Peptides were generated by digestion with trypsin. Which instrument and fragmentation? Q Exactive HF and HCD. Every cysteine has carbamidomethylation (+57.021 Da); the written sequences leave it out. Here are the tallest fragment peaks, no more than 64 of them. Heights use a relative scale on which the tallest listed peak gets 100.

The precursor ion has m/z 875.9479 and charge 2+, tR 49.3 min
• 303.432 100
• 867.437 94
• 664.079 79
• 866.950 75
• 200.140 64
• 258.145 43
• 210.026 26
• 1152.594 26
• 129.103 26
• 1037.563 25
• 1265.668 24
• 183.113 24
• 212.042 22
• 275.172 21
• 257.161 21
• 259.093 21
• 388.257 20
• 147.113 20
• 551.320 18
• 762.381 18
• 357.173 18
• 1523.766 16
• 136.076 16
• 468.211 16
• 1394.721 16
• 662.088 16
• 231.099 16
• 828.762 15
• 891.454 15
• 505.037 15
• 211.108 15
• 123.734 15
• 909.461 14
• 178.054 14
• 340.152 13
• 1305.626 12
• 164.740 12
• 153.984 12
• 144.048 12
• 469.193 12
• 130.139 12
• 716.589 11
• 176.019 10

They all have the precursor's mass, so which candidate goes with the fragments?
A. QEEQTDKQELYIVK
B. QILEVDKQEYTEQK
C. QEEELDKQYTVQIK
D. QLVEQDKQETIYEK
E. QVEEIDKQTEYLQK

Option E, QVEEIDKQTEYLQK.

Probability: 0.99
Interpreted peaks:
y1-H2O	129.103
Y immonium	136.076
y1	147.113
a2	200.140
b2-NH3	211.108
internal-TE	231.099
y2-H2O	257.161
y2-NH3	258.145
internal-EE	259.093
y2	275.172
b3-NH3	340.152
b3	357.173
y3	388.257
b4-H2O	468.211
b4-NH3	469.193
y4	551.320
y12 2+	762.381
parent-H2O 2+	866.950
parent-NH3 2+	867.437
y7-H2O	891.454
y7	909.461
y8	1037.563
y9	1152.594
y10	1265.668
y11	1394.721
y12	1523.766